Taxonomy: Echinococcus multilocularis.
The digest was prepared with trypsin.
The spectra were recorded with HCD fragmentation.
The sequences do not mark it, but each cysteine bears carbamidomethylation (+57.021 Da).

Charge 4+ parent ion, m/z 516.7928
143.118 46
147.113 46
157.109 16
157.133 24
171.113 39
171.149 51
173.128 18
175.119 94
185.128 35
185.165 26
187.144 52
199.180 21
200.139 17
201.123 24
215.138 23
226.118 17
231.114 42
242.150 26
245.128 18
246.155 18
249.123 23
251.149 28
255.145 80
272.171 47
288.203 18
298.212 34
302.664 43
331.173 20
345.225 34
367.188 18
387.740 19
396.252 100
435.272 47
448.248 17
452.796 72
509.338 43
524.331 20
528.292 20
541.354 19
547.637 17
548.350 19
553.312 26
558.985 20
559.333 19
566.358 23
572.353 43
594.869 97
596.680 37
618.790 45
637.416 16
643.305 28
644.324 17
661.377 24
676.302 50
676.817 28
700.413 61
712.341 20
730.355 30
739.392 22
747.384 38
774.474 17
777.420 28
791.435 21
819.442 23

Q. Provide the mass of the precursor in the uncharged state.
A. Using (m/z − 1.00728) × 4, the mass is 2063.142 Da.

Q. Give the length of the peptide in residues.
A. A total of 17 residues.

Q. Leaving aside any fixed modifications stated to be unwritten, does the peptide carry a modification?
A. No modifications to list.

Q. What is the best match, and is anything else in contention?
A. EFIRDSQGNLIHIIRPR
Confidence: 99%

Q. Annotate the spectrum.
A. 157.109 = y1-H2O, 175.119 = y1, 249.123 = a2, 255.145 = y2-NH3, 272.171 = y2, 331.173 = b5²⁺, 387.740 = y6-NH3²⁺, 396.252 = y6²⁺, 452.796 = y7²⁺, 509.338 = y8²⁺, 524.331 = y4-NH3, 528.292 = b4-H2O, 541.354 = y4, 558.985 = y14³⁺, 566.358 = y9²⁺, 594.869 = y10²⁺, 596.680 = y15³⁺, 637.416 = y5-NH3, 730.355 = b6-H2O, 774.474 = y6-NH3

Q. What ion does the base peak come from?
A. The peak at m/z 396.252 is the ion y6²⁺, which here means the last 6 residues (HIIRPR), charge 2+.

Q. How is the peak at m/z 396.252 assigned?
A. That peak, m/z 396.252, is y6²⁺: the last 6 residues (HIIRPR), charge 2+.

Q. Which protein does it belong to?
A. Expressed conserved protein (EmuJ_000756800, A0A068Y694), residues 276 to 292.

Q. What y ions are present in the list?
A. y1, y2, y4, y6, y7, y8, y9, y10, y14 and y15.